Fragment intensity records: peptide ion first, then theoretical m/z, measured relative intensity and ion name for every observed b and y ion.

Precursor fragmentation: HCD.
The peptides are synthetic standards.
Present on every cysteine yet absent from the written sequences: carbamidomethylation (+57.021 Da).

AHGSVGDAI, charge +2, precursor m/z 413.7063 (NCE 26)
132.1019  74 [y1]
203.1390  35 [y2]
209.1033  26 [b2]
266.1248  5 [b3]
312.6404  8 [b7(2+)]
348.1590  6 [b8(2+)]
353.1568  8 [b4]
452.2252  14 [b5]
509.2467  13 [b6]
624.2736  91 [b7]
695.3107  100 [b8]

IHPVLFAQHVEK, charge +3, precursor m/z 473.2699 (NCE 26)
147.1128  4 [y1]
251.1503  61 [b2]
276.1554  3 [y2]
356.1928  1 [y6(2+)]
375.2238  3 [y3]
429.7271  2 [y7(2+)]
447.2714  2 [b4]
486.2691  6 [y8(2+)]
512.2827  6 [y4]
535.8033  4 [y9(2+)]
560.3555  4 [b5]
584.3297  100 [y10(2+)]
636.3484  1 [b11(2+)]
640.3413  4 [y5]
652.8591  3 [y11(2+)]
707.4239  2 [b6]
711.3784  11 [y6]
858.4468  14 [y7]
971.5309  22 [y8]
1070.5994  3 [y9]

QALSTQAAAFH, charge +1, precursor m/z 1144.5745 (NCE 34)
156.0768  100 [y1]
200.1030  26 [b2]
303.1452  56 [y2]
313.1870  33 [b3]
374.1823  36 [y3]
400.2191  7 [b4]
445.2194  33 [y4]
501.2667  11 [b5]
516.2565  30 [y5]
629.3253  5 [b6]
644.3151  5 [y6]
700.3624  7 [b7]
745.3628  7 [y7]
771.3995  7 [b8]
832.3948  6 [y8]
842.4366  4 [b9]
945.4789  5 [y9]
1016.5160  2 [y10]

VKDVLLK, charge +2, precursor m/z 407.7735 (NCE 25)
147.1128  18 [y1]
228.1707  10 [b2]
260.1969  11 [y2]
343.1976  5 [b3]
358.2393  35 [y6(2+)]
373.2809  6 [y3]
442.2660  2 [b4]
472.3493  9 [y4]
555.3501  7 [b5]
587.3763  100 [y5]
668.4341  8 [b6]
715.4713  46 [y6]

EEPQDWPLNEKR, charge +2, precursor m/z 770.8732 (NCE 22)
175.1190  2 [y1]
259.0925  3 [b2]
303.2139  4 [y2]
593.3042  1 [y9(2+)]
599.2308  4 [b5]
641.8306  100 [y10(2+)]
706.3519  4 [y11(2+)]
756.4363  18 [y6]
785.3101  6 [b6]
942.5156  14 [y7]
1057.5425  4 [y8]
1238.5323  1 [b10]
1282.6538  3 [y10]

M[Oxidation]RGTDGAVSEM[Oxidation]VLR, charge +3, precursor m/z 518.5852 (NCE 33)
175.1190  15 [y1]
267.6570  1 [y4(2+)]
288.2030  10 [y2]
317.6343  3 [b6(2+)]
332.1783  1 [y5(2+)]
353.1529  6 [b7(2+)]
375.6944  6 [y6(2+)]
387.2714  10 [y3]
402.6871  1 [b8(2+)]
425.2286  2 [y7(2+)]
446.2031  2 [b9(2+)]
534.3068  21 [y4]
577.2399  10 [b5]
634.2614  28 [b6]
663.3494  17 [y5]
705.2985  100 [b7]
750.3815  66 [y6]
804.3669  12 [b8]
849.4499  8 [y7]
891.3989  2 [b9]

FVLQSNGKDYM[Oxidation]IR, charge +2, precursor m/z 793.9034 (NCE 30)
175.1190  17 [y1]
247.1441  94 [b2]
288.2030  6 [y2]
360.2282  20 [b3]
435.2384  4 [y3]
449.7262  3 [y7(2+)]
488.2867  10 [b4]
550.2637  22 [y9(2+)]
575.3188  5 [b5]
598.3018  26 [y4]
614.2930  25 [y10(2+)]
670.8350  100 [y11(2+)]
713.3287  19 [y5]
720.3692  16 [y12(2+)]
841.4236  7 [y6]
898.4451  22 [y7]
989.5051  5 [b9]
1012.4880  26 [y8]
1099.5200  59 [y9]
1227.5786  27 [y10]
1340.6627  17 [y11]

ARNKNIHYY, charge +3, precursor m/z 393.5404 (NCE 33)
182.0812  52 [y1]
228.1455  20 [b2]
235.6453  5 [b4(2+)]
342.1884  18 [b3]
345.1445  21 [y2]
417.7383  100 [b7(2+)]
470.2834  33 [b4]
482.2034  25 [y3]
584.3263  24 [b5]
697.4104  13 [b6]